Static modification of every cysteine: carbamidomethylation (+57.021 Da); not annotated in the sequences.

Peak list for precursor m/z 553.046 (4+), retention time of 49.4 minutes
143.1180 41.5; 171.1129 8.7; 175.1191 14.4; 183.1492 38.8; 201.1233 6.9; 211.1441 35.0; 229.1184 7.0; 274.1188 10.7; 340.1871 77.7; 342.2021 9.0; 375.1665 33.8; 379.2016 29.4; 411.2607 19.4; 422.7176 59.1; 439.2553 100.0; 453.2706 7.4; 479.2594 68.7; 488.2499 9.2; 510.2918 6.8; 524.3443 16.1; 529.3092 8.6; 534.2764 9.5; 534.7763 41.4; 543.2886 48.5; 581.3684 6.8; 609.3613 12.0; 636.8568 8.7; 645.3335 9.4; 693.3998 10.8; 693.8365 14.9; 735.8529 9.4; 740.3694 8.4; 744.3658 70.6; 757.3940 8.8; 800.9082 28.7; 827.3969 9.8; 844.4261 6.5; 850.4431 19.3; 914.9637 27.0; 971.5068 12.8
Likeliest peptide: GLPLEVITN(-17.03)GFQISPEEARR
Reliability: 0.70
Observed mass: 2208.155 Da
Marked peaks: internal-PLEV 439.2553 | internal-PLE 340.1871 | y13 2+ 744.3658 | y8 2+ 479.2594 | y7 2+ 422.7176 | y9 2+ 543.2886 | a2 143.1180 | y9-NH3 2+ 534.7763 | internal-LP-CO 183.1492 | internal-LP 211.1441 | y6 2+ 379.2016 | y14 2+ 800.9082 | y16 2+ 914.9637 | y15 2+ 850.4431 | y12 2+ 693.8365 | y1 175.1191 | y17 2+ 971.5068 | b6 609.3613 | y7-NH3 827.3969 | y14 3+ 534.2764 | y11 2+ 645.3335 | y13-NH3 2+ 735.8529 | internal-LEV 342.2021 | y6 757.3940 | b2 171.1129 | y6-NH3 740.3694 | internal-LPLE 453.2706 | internal-EV 229.1184 | internal-IS 201.1233 | b5 510.2918 | a6 581.3684 | y7 844.4261

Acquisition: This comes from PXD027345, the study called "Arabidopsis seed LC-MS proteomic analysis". The specimen is from Arabidopsis thaliana. Sample details: strain: Columbia-0; material: germinating seeds; genotype: wild type; extract: total protein, chloroform/methanol precipitation, tryptic digest. Digested with trypsin. Setup: Q Exactive HF, HCD.